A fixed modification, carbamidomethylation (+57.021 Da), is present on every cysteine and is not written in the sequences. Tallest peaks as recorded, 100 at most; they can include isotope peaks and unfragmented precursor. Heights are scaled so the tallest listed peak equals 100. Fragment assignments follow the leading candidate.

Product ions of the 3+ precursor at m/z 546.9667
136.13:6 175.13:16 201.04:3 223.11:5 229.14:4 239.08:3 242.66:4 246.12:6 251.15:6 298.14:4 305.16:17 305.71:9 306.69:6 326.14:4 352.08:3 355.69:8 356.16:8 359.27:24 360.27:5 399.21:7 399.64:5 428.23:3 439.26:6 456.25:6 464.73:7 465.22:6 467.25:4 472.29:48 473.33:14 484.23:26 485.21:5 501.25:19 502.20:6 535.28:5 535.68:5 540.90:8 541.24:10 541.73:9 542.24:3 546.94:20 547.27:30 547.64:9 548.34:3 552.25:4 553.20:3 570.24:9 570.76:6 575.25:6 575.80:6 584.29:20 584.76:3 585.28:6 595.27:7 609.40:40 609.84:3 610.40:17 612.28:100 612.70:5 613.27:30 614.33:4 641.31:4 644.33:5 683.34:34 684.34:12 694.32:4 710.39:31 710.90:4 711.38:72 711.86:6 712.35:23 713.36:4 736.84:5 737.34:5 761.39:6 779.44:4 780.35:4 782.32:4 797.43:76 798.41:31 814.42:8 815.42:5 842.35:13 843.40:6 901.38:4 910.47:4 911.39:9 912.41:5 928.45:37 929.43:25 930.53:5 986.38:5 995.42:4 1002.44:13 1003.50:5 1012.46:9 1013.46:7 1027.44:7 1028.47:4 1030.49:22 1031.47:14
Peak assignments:
175.13	y1 +R
246.12	y2 +A
359.27	y3 +I
472.29	y4 +I
609.40	y5 +H
305.16	y5++
710.39	y6 +T
355.69	y6++
797.43	y7 +S
928.45	y8 +M
464.73	y8++
484.23	b5
612.28	b6 +Q
711.38	b7 +V
842.35	b8 +M
1030.49	b10 +ST
229.14	y2-NH3
239.08	b2-NH3
467.25	b5-NH3
595.27	b6-NH3
1012.46	b10-H2O
584.29	b11++ or a6
683.34	y13-H2O++ or a7
911.39	b9-H2O or y8-NH3
541.24	precursor-H2O+++
360.27	y3 13C
473.33	y4 13C
485.21	b5 13C
798.41	y7 13C
843.40	b8 13C
1031.47	b10 13C
Match: RVNGGQVMSTHIIAR - firm
Elemental formula: C68H119N25O20S
Theoretical neutral mass: 1637.8784 Da
Precursor mass error: -0.1 ppm
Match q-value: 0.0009
Protein match: Carboxysome shell protein CcmK (ccmK, Q10XY1)
Observed mass: 1637.878 Da
Order not fixed by the main ion series: R1-G5

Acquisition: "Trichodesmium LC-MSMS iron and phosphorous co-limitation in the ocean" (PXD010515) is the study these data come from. Taxon: Trichodesmium erythraeum IMS101. Sample conditions: strain: IMS101. Peptides were generated by digestion with trypsin. Spectra were acquired on Orbitrap Fusion. Fragment m/z values are accurate only to about 0.5.